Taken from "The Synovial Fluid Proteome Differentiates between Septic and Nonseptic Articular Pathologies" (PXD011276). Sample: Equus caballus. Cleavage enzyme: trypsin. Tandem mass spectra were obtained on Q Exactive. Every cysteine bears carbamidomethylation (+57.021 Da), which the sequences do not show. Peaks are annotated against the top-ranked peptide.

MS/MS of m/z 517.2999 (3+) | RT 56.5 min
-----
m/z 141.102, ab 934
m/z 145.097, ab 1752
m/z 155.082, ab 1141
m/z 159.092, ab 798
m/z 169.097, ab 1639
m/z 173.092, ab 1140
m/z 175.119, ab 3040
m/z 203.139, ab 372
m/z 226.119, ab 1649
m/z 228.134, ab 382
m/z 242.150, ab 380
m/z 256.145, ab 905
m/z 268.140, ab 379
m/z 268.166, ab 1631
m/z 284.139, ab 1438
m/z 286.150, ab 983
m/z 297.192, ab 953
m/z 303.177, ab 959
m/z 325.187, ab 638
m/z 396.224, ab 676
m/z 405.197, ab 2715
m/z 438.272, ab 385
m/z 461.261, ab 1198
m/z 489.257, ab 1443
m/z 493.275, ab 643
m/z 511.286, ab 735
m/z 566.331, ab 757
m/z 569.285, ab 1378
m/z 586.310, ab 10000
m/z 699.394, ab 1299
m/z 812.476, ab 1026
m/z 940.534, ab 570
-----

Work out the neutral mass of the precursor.
The m/z less the proton mass (1.00728), all multiplied by 3, is 1548.878 Da.

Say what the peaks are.
- 175.119: y1+
- 303.177: y2+
- 489.257: y3+
- 586.310: y4+
- 699.394: y5+
- 812.476: y6+
- 940.534: y7+
- 173.092: b2+
- 511.286: b6+
- 286.150: y2-NH3+
- 569.285: y4-NH3+
- 155.082: b2-H2O+
- 268.166: b3-H2O+
- 325.187: b4-H2O+
- 493.275: b6-H2O+
- 145.097: a2+
- 141.102: int PA-CO
- 169.097: int PA
- 226.119: int GPA
- 228.134: int VQ
- 242.150: int QL
- 256.145: int PW-CO
- 284.139: int PW
- 396.224: int PAVQ
- 159.092: immonium W

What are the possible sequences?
{"ATLGPAVQLLPWQR": 0.99}

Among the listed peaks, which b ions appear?
b2 and b6.

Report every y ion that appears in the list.
y1, y2, y3, y4, y5, y6 and y7.